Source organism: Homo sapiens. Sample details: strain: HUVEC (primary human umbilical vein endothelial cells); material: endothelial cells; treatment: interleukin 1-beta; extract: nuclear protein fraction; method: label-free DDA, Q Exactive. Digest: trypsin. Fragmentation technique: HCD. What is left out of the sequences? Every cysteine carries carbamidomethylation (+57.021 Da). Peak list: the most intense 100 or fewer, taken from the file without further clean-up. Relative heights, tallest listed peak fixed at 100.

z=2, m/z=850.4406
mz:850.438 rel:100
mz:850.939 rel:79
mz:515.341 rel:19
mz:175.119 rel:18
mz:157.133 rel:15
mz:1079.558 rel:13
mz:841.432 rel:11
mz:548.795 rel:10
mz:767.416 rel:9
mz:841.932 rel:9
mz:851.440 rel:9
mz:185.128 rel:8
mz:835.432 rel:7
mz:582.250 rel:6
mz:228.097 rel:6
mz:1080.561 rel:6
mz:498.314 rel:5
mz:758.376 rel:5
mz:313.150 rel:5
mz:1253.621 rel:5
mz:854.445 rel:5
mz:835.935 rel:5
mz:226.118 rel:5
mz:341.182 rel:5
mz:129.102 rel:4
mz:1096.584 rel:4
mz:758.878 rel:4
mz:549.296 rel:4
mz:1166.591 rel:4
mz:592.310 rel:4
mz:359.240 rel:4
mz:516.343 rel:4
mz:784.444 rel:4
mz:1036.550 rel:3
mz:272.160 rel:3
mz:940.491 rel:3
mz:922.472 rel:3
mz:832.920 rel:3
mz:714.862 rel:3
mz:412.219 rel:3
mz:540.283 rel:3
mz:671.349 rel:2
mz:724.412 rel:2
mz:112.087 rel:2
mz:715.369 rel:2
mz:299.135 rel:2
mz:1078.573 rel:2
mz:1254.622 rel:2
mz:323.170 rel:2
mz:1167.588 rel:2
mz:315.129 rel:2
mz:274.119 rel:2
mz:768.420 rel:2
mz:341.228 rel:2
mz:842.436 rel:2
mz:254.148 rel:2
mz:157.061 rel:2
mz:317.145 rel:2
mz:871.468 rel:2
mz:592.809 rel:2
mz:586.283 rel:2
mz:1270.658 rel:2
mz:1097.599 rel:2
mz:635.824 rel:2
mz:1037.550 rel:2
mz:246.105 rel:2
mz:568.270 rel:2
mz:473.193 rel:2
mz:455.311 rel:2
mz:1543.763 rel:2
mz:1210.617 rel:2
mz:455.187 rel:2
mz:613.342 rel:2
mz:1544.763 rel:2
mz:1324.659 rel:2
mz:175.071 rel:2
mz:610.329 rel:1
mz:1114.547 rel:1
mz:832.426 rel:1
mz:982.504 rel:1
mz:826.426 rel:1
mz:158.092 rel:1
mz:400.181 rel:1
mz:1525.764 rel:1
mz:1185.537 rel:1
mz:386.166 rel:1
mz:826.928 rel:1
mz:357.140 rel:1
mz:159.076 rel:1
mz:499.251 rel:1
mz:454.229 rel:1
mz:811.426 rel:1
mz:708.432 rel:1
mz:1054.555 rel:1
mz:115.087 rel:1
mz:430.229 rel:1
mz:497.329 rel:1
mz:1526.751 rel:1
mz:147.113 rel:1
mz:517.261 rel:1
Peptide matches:
1) AISSASSPQSPGDALRR (prob. 99%)
Molecular formula: C69H118N24O26
Precursor mass error: +1.0 ppm
Share of listed intensity explained: 84%
Bond coverage: 10 of 16
Taxon: Homo sapiens
Neutral mass: 1698.867 Da
Order taken from the database: A1-I2, P8-Q9, P11-D13, A14-R16
Labelled peaks: y1 (175.119); y4 (515.341); y7 (784.444); y8 (871.468); y10 (1096.584); y10++ (548.795); y11++ (592.310); y12 (1270.658); y12++ (635.824); y13++ (671.349); y14++ (714.862); y15++ (758.376); b2 (185.128); b3 (272.160); b5 (430.229); b6 (517.261); b13 (1185.537); b16 (1525.764); y1-NH3 (158.092); y4-H2O (497.329); y4-NH3 (498.314); y5-NH3 (613.342); y7-NH3 (767.416); y8-NH3 (854.445); y9-NH3 (982.504); y10-H2O (1078.573); y10-NH3 (1079.558); y10-NH3++ (540.283); y11-NH3 (1166.591); y12-NH3 (1253.621); y13-NH3 (1324.659); b3-H2O (254.148); b4-H2O (341.182); b5-H2O (412.219); b6-H2O (499.251); b7-H2O (586.283); a2 (157.133); precursor-H2O++ (841.432); precursor++ (850.438); int. SS-H2O (157.061); int. SA (159.076); int. SS (175.071); int. PQ (226.118); int. SPQ (313.150); int. ALR (341.228); int. SPGD (357.140); int. SSPQ (400.181); int. PGDAL (454.229); int. PQSPGD (582.250); int. PGDALR (610.329); Imm-R-NH3 (112.087); y4 isotope (516.343); y10++ isotope (549.296); y11++ isotope (592.809); y14++ isotope (715.369); y15++ isotope (758.878); y7-NH3 isotope (768.420); precursor-H2O++ isotope (841.932); precursor-H2O++ 2nd isotope (842.436); precursor++ isotope (850.939); precursor++ 2nd isotope (851.440); y10-NH3 isotope (1080.561); y11-NH3 isotope (1167.588); y12-NH3 isotope (1254.622)